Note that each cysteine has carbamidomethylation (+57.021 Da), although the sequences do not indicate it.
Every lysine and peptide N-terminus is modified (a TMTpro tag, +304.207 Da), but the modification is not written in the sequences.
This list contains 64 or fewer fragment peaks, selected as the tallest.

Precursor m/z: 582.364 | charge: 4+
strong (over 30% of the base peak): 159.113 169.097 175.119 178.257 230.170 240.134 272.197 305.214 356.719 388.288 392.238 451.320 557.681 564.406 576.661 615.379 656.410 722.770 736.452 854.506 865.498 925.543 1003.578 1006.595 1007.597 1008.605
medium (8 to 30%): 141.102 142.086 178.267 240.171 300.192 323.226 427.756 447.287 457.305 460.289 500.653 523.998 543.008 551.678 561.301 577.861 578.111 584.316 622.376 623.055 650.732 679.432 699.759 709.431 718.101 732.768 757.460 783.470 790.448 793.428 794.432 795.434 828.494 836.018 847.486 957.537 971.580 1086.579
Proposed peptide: KKAEEATPVTALR
Estimated confidence: confident
Elemental formula: C85[13C]21H183N21[15N]6O29 | Calculated monoisotopic mass: 2325.4202 Da | Share of listed intensity explained: 20% | Bond coverage: 7 of 12 | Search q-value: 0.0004 | Precursor neutral mass: 2325.427 Da | Order not fixed by the main ion series: K1-A3, P8-V9, T10-L12
Annotated peaks:
175.119 y1
305.214 tag ion
457.305 b4(3+)
460.289 y4
523.998 b6(3+)
557.681 b7(3+)
577.861 parent-H2O(4+)
578.111 parent-NH3(4+)
623.055 b9(3+)
656.410 y6
757.460 y7
828.494 y8
836.018 b7(2+)
957.537 y9
1086.579 y10

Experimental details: Origin (species): Mus musculus. Conditions of this sample: material: heart. The enzyme used for digestion was trypsin. Spectra were recorded on Orbitrap Fusion Lumos using HCD fragmentation.